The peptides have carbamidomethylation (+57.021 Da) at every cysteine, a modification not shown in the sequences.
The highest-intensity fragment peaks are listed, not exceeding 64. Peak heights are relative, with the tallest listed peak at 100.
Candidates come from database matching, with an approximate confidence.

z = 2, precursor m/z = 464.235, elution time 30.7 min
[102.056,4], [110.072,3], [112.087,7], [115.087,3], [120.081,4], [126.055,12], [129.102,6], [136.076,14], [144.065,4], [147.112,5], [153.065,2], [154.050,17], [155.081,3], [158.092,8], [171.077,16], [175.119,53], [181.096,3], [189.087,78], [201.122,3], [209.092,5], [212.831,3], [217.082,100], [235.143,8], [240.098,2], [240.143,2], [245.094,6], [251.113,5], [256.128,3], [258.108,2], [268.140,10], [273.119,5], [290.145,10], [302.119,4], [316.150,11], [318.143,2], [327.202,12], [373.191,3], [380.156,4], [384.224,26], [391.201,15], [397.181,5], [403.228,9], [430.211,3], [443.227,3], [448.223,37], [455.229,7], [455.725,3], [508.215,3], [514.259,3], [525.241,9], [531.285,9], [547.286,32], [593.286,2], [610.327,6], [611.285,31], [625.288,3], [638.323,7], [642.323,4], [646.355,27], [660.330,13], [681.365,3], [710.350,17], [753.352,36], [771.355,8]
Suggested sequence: [-17.0265]-QREQLDR
Confidence in the match: 99%
Calculated mass: 926.4570 Da
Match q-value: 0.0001
Species: Mus musculus
Labelled peaks: 102.056 -> Imm-E; 112.087 -> Imm-R-NH3; 158.092 -> y1-NH3; 175.119 -> y1; 240.143 -> a2; 251.113 -> b2-NH3; 268.140 -> b2; 273.119 -> y2-NH3; 290.145 -> y2; 380.156 -> b3-NH3; 397.181 -> b3; 403.228 -> y3; 455.229 -> precursor-H2O++; 455.725 -> precursor-NH3++; 508.215 -> b4-NH3; 514.259 -> y4-NH3; 525.241 -> b4; 531.285 -> y4; 610.327 -> a5; 638.323 -> b5; 642.323 -> y5-H2O; 660.330 -> y5; 753.352 -> b6
Probably co-isolated: SEVYGPM[+15.9949]K/2 at m/z 463.72, with 147.112 -> y1; 217.082 -> b2; 316.150 -> b3; 391.201 -> y3; 448.223 -> y4; 611.285 -> y5; 710.350 -> y6

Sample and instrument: Source species: Mus musculus. Membrane preparations extracted with 100 mM Na2CO3 pH 11, pellets solubilized in ComplexioLyte91, short SDS-PAGE, in-gel tryptic digestion; nanoLC C18 reversed-phase, LTQ Orbitrap XL (also Q Exactive HF-X), label-free quantification. Sample details: genotype: wild type; material: intestine; extract: integral membrane fraction (carbonate-extracted); time: adult. The peptides come from proteins digested with trypsin.